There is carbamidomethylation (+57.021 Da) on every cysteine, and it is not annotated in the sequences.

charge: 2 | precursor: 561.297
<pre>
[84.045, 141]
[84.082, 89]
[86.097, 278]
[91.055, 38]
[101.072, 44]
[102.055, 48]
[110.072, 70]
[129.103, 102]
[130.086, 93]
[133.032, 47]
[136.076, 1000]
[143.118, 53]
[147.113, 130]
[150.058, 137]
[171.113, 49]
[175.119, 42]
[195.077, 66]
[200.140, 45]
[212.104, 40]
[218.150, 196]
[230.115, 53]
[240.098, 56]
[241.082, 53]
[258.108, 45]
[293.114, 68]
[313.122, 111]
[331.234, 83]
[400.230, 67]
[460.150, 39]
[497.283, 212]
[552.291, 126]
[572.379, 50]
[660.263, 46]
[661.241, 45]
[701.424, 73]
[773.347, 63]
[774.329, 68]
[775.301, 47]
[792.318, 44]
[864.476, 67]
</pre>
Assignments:
y(1) +K	147.113
y(2) +A	218.150
y(3) +I	331.234
y(5) +QL	572.379
y(6) +E	701.424
y(7) +Y	864.476
b(2) +QE	258.108
y(1)-H2O	129.103
y(1)-NH3	130.086
y(2)-H2O	200.140
b(2)-H2O	240.098
b(2)-NH3	241.082
b(5)-H2O	660.263
b(5)-NH3	661.241
b(6)-H2O	773.347
b(6)-NH3	774.329
a(1)	101.072
a(2)	230.115
p-H2O++	552.291
int. EY	293.114
immonium E-H2O	84.045
immonium K-NH3	84.082
immonium L/I	86.097
immonium E	102.055
immonium Y	136.076
First choice: QEYEQLIAK 99%
PTMs: none; Formula: C50H80N12O17; Matched intensity: 74%; Cleavages seen: 6 of 8; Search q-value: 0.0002; Precursor neutral mass: 1120.579 Da

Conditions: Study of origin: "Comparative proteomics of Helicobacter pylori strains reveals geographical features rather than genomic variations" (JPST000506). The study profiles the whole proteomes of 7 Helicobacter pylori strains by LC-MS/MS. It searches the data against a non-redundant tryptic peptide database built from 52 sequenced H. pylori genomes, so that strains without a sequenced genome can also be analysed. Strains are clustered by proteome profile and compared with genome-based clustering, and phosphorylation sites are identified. Conditions of this sample: organism: Helicobacter pylori. Enzyme: trypsin.